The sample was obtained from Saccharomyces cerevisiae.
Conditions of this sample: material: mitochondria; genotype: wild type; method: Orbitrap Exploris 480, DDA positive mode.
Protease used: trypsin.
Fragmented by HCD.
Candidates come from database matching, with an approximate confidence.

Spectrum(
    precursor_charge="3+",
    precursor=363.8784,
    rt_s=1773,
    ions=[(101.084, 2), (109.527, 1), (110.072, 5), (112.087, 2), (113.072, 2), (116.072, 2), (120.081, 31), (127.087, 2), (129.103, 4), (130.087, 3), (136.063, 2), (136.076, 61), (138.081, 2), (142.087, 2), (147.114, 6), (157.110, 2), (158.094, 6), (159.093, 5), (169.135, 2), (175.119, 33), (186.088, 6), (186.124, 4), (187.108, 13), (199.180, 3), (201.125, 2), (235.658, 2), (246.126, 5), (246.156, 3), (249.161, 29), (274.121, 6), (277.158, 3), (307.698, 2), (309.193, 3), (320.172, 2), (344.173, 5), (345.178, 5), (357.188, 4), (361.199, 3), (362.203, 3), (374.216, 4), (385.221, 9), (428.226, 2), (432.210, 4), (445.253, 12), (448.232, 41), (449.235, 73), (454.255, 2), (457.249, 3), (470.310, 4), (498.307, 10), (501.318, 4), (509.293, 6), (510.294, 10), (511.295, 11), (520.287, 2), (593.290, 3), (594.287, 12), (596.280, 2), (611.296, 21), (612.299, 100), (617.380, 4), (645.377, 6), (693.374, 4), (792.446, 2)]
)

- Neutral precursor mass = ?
  Using (m/z − 1.00728) × 3, the mass is 1088.613 Da.

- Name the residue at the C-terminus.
  The residue is arginine (R).

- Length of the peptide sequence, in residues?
  9 residues.

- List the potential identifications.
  {"IRDLFAQAR": "99%"}

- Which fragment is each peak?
  y1 175.119; y2 246.156; y3 374.216; y4 445.253; b3 385.221; b4 498.307; b5 645.377; y1-H2O 157.110; y1-NH3 158.094; y3-NH3 357.188; y4-NH3 428.226; b2-NH3^2+ 127.087; a4 470.310; a5 617.380; immonium R-NH3 112.087; immonium F 120.081

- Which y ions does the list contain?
  y1, y2, y3 and y4.